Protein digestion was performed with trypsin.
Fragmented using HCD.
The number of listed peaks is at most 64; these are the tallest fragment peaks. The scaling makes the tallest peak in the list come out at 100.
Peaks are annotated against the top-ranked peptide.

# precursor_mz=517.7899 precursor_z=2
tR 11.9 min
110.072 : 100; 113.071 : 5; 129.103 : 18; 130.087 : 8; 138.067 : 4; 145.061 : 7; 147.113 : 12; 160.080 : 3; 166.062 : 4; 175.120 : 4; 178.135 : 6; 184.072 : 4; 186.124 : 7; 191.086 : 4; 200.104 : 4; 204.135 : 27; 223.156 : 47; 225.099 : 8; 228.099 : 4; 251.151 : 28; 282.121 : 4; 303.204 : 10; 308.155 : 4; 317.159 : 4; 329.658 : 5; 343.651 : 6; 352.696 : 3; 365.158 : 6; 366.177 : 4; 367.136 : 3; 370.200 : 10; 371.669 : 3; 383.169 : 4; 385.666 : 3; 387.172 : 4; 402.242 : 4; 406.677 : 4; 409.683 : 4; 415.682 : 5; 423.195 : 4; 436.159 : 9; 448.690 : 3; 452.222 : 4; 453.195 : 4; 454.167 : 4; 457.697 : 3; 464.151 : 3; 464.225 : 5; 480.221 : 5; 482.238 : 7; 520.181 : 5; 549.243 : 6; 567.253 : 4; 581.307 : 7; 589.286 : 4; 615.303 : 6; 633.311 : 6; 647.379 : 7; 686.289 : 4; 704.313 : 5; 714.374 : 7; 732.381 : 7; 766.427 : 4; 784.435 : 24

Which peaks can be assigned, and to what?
{"147.113": "y_1+ +K", "204.135": "y_2+ +G", "303.204": "y_3+ +V", "647.379": "y_7+", "784.435": "y_8+ +H", "251.151": "b_2+ +HI", "633.311": "b_6+", "317.159": "b_6++", "732.381": "b_7+ +V", "129.103": "y_1-H2O+", "130.087": "y_1-NH3+", "186.124": "y_2-H2O+", "766.427": "y_8-H2O+", "370.200": "b_3-H2O+", "615.303": "b_6-H2O+", "308.155": "b_6-H2O++", "714.374": "b_7-H2O+", "223.156": "a_2+", "145.061": "internal-SG", "225.099": "internal-HS", "282.121": "internal-HSG", "383.169": "internal-HSGT", "110.072": "imm. H"}

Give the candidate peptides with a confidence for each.
1. HIHSGTVVGK (99%)

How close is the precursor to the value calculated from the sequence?
We calculate m/z 517.7907, so the error is -1.6 ppm.